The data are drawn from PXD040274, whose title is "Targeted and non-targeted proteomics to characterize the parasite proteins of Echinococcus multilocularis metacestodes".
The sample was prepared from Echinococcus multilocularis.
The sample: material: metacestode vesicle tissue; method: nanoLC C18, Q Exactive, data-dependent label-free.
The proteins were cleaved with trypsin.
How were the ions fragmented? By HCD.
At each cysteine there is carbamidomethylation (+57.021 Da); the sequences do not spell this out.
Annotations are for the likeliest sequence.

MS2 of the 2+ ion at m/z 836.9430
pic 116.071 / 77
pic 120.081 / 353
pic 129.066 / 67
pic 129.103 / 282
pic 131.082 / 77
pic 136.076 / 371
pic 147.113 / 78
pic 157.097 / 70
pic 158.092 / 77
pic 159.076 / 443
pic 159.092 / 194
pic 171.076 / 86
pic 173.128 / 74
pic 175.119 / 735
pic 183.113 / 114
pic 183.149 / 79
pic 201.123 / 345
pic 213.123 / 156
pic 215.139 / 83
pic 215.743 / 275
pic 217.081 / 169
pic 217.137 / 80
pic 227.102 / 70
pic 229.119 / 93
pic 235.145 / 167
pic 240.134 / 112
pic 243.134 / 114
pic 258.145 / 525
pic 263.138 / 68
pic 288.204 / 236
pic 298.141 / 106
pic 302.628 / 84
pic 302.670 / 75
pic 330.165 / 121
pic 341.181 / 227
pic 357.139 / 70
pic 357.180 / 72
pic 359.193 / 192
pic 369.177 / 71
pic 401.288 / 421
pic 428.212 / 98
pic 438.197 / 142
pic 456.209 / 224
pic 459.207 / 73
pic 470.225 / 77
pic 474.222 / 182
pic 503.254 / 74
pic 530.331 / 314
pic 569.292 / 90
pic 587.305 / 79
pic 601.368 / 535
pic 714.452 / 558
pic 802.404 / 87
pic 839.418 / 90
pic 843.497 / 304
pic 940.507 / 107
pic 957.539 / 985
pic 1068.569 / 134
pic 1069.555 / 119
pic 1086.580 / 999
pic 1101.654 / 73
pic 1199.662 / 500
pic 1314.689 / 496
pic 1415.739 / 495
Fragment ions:
  129.103 int. GV-CO
  131.082 a(2)
  157.097 int. GV
  158.092 y(1)-NH3
  159.076 b(2)
  173.128 int. VT-CO
  175.119 y(1)
  183.113 int. VT-H2O
  201.123 int. VT
  215.139 int. LE-CO
  217.081 int. TD
  229.119 int. DL
  240.134 b(3)-H2O
  243.134 int. LE
  258.145 b(3)
  288.204 y(2)
  330.165 int. TDL
  341.181 b(4)-H2O
  357.180 int. LEN
  359.193 b(4)
  401.288 y(3)
  428.212 int. NELA
  456.209 b(5)-H2O
  459.207 int. TDLE
  474.222 b(5)
  530.331 y(4)
  569.292 b(6)-H2O
  587.305 b(6)
  601.368 y(5)
  714.452 y(6)
  843.497 y(7)
  940.507 y(8)-NH3
  957.539 y(8)
  1068.569 y(9)-H2O
  1069.555 y(9)-NH3
  1086.580 y(9)
  1199.662 y(10)
  1314.689 y(11)
  1415.739 y(12)
What it could be: {"TGVTDLENELAELIR": "99%"}
Modifications: none | Calculated mass: 1671.8679 Da | Intensity explained: 78% | Taxon: Echinococcus multilocularis | Observed mass: 1671.871 Da